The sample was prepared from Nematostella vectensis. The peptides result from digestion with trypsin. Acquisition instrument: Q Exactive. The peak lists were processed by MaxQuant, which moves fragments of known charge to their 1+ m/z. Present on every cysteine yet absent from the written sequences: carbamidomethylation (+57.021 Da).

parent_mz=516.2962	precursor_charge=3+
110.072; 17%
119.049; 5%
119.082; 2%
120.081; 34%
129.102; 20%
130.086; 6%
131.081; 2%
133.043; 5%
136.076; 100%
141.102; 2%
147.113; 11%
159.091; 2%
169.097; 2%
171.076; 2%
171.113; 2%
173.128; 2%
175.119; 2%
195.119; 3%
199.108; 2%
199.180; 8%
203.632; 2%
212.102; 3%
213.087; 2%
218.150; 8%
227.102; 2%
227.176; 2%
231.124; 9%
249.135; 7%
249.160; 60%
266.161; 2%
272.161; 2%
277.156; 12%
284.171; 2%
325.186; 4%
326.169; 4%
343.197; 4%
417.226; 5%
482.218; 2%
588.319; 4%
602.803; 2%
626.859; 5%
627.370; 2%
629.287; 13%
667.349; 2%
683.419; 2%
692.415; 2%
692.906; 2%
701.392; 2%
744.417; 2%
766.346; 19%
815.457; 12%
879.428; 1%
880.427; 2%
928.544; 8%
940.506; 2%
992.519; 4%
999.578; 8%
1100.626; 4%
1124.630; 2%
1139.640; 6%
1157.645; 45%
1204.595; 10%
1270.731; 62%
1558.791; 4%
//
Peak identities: 129.10 = y1-H2O, 130.09 = y1-NH3, 133.04 = C(cam) immonium, 136.08 = Y immonium, 147.11 = y1, 171.11 = internal LG, 199.18 = internal LL-CO, 218.15 = y2, 227.18 = internal LL, 249.16 = a2, 272.16 = internal LGT, 277.16 = b2, 343.20 = internal LGTA, 588.32 = y5, 626.86 = y12-H2O²⁺, 692.42 = y13²⁺, 744.42 = y6, 815.46 = y7, 928.54 = y8, 999.58 = y9, 1100.63 = y10, 1139.64 = y11-H2O, 1157.65 = y11, 1270.73 = y12
Proposed peptide: YLLGTAIARPCIAK
P(correct): 0.99
Molecular formula: C70H119N19O18S; Theoretical neutral mass: 1545.8701 Da; Share of listed intensity explained: 68%; Cleavages seen: 11 of 13; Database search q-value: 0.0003; Protein match: Argininosuccinate synthase (NEMVEDRAFT_v1g173898, A7SSL8); Residues: 90-103; Protein's organism: Nematostella vectensis; Neutral mass: 1545.867 Da; Residues the ladder does not order: P10-I12